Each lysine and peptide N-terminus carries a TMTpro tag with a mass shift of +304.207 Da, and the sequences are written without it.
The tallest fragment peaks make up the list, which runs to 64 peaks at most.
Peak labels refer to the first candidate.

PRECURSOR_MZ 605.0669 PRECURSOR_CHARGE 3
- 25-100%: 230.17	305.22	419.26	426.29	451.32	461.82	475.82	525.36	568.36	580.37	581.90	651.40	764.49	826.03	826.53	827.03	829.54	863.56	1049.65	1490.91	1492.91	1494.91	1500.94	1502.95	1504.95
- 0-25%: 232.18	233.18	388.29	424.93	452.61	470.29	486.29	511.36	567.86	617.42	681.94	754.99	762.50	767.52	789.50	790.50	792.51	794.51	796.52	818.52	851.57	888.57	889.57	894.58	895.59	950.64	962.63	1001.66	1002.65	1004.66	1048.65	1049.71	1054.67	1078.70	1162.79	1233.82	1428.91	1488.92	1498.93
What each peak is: {"y1 +K": 451.32, "y2 +E": 580.37, "y3 +A": 651.40, "y4 +I": 764.49, "y5 +V": 863.56, "y6 +V": 962.63, "b1 +N": 419.26, "b2 +K": 851.57, "b2(2+)": 426.29, "b3 +V": 950.64, "b3(2+)": 475.82, "b4 +V": 1049.71, "b4(2+)": 525.36, "b5 +I": 1162.79, "b5(2+)": 581.90, "b6 +A": 1233.82, "b6(2+)": 617.42, "b7(2+) +E": 681.94, "whole tag": 305.22}
Best candidate: NKVVIAEK
Estimated probability: 0.99
Modifications: only the fixed ones; Share of listed intensity explained: 37%; Taxon: Mus musculus; Precursor neutral mass: 1812.179 Da

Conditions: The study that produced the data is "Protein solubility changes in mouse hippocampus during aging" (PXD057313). This sample is of Mus musculus origin. Recorded for this sample: run type: fraction series; material: hippocampus; fraction: 11. Proteolysis was carried out with trypsin. Acquisition: HCD on Orbitrap Exploris 480.